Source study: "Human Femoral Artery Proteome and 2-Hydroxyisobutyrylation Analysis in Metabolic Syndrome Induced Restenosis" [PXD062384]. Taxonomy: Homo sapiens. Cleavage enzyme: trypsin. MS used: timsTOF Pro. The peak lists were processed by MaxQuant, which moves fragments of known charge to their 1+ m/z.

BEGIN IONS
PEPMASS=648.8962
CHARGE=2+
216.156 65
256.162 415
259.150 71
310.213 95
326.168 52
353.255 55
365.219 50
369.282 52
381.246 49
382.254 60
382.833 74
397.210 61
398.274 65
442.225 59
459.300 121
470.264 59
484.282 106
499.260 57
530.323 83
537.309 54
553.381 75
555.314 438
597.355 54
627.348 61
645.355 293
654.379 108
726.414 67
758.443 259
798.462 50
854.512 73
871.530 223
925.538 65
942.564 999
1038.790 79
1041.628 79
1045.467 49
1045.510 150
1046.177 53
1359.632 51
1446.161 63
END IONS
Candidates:
1. LAAVALIN[Deamidated]AAIQK (98%)
Modified residues: deamidation on N8 | Cleavages seen: 7 of 12 | Protein: Ras GTPase-activating-like protein IQGAP1 (IQGAP1, P46940) | Species: Homo sapiens
Labelled peaks: y4 459.300 | y5 530.323 | y6 645.355 | y7 758.443 | y8 871.530 | y9 942.564 | y10 1041.628 | b3 256.162 | y8-NH3 854.512 | y9-NH3 925.538